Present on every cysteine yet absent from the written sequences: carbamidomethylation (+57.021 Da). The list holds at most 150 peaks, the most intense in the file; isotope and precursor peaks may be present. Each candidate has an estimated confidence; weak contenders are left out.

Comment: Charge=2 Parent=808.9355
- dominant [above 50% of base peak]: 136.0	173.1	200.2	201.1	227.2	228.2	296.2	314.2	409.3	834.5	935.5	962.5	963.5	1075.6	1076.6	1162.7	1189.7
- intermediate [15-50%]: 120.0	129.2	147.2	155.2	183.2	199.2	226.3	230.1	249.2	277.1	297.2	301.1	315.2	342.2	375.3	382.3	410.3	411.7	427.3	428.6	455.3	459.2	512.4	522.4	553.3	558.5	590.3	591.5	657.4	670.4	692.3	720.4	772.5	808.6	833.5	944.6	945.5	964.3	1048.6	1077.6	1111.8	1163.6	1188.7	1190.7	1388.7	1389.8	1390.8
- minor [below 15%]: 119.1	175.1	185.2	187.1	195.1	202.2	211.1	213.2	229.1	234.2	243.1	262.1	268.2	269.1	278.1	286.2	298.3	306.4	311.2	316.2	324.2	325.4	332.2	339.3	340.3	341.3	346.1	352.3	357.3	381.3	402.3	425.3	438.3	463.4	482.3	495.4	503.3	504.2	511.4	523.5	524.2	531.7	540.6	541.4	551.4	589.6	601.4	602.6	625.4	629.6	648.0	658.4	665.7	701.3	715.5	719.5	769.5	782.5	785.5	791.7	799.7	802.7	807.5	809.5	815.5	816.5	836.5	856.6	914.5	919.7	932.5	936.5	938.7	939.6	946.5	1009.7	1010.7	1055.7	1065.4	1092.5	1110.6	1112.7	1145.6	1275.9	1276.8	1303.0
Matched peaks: 147.2: y1 | 402.3: y4 | 459.2: y5 | 558.5: y6 | 657.4: y7 | 772.5: y8 | 935.5: y9 | 1048.6: y10 | 1162.7: y11 | 1389.8: y13 | 228.2: b2 | 342.2: b3 | 455.3: b4 | 129.2: y1-H2O | 1145.6: y11-NH3 | 211.1: b2-NH3 | 324.2: b3-H2O | 438.3: b4-NH3 | 551.4: b5-H2O | 200.2: a2 | 314.2: a3 | 427.3: a4 | 136.0: imm(Y) | 936.5: y9 iso1 | 1163.6: y11 iso1 | 1390.8: y13 iso1
Peptide: NLNINLYDVVGTGPK
Confidence: near certain
Other contenders: none close
PTMs: none
Formula: C72H117N19O23
Error: -0.3 ppm
Bond coverage: 11 of 14
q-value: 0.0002
Order not fixed by the main ion series: N1-L2, T12-P14

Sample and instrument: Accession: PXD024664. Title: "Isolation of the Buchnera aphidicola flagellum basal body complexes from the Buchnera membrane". The sample was obtained from Buchnera aphidicola str. APS (Acyrthosiphon pisum). The protein sample was treated with trypsin for digestion. Spectra were acquired on Orbitrap Fusion. Low-resolution MS/MS; allow 0.5 m/z on fragment masses.